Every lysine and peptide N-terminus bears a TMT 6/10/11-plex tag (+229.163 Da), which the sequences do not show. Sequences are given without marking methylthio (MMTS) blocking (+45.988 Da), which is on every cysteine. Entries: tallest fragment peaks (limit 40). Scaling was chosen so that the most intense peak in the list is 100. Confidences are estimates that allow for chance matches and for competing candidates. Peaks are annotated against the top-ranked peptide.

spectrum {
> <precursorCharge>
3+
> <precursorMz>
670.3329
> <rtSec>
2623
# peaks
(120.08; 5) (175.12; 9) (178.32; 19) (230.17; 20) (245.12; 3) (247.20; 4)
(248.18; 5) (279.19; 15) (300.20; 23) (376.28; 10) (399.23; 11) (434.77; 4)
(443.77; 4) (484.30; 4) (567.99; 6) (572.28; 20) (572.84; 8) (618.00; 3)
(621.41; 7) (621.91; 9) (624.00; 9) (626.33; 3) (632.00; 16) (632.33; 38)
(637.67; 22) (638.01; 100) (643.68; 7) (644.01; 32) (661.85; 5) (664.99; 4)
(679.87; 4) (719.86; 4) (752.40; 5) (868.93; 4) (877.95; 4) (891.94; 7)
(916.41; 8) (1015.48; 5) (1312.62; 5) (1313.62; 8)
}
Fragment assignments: 175.12 is y1 +R; 572.28 is y4 +YFS; 916.41 is y8; 1015.48 is y9 +V; 300.20 is b3^2 +GRR; 626.33 is b9^2; 245.12 is y2-NH3; 1312.62 is y12-H3PO4; 399.23 is b5-H3PO4^2; 637.67 is parent-H3PO4^3; 120.08 is imm F; 230.17 is cleaved tag; 1313.62 is y12-H3PO4 M+1
Top hit: GRRES(ph)VVSAADYFSR
Confidence in the match: firm
Modified residues: phosphorylation on S5; Elemental formula: C80[13C]4H135N25[15N]O29P; Error: +1.9 ppm; Explained intensity: 30%; Bond coverage: 6 of 14; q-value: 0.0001; From protein: Leucine-rich repeat flightless-interacting protein 2 (Lrrfip2, A0A668KLE1); Protein positions: 257-271; Measured neutral mass: 2007.977 Da; Residues the ladder does not order: G1-R3, E4-V6, S8-A9, A10-D11, Y12-S14

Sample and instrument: Source species: Mus musculus. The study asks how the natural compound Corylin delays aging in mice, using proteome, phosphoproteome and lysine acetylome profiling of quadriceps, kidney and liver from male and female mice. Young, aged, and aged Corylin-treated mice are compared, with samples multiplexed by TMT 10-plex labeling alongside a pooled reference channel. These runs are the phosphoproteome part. Sample details: strain: C57BL/6J; material: quadriceps muscle; extract: TiO2 phosphopeptide enrichment (acetyl-lysine flow-through); sex: male; mixed groups: young, aged, aged + Corylin, pooled reference. Peptides were generated by digestion with trypsin. The spectra were recorded on Orbitrap Fusion Lumos.